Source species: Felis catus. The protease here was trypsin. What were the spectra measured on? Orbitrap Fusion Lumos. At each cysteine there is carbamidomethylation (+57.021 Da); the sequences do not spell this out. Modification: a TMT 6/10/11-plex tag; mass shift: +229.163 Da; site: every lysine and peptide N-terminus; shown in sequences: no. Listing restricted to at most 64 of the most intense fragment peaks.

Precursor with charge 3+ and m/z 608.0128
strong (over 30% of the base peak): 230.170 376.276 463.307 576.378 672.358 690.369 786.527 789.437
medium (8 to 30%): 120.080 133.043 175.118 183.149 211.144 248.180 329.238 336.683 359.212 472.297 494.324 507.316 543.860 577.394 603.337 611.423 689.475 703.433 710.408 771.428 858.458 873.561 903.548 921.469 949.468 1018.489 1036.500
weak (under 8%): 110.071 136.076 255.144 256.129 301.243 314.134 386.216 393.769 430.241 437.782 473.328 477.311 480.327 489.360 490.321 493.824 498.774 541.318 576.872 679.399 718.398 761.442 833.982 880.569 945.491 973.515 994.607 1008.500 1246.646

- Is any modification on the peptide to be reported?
  No, none.

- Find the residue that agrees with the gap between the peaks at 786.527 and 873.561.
  The peaks are 87.034 apart, matching serine (S) with residue mass 87.032.

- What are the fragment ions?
  463.307 = y2 | 690.369 = b4 | 376.276 = y1 | 786.527 = y5 | 230.170 = tag ion | 789.437 = b5 | 672.358 = b4-H2O | 603.337 = b3 | 1036.500 = b7 | 183.149 = PI-CO internal | 1018.489 = b7-H2O | 949.468 = b6 | 689.475 = y4 | 771.428 = b5-H2O | 472.297 = b2 | 873.561 = y6 | 359.212 = b1 | 211.144 = PI internal | 133.043 = immonium C(cam) | 921.469 = a6 | 761.442 = a5 | 393.769 = y5++ | 1246.646 = b9 | 1008.500 = a7

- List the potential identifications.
  ELMSVCSPIISK [almost certain]

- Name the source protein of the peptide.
  Heat shock 70 kDa protein 4 (HSPA4, A0ABI7ZTF3), residues 792 to 803.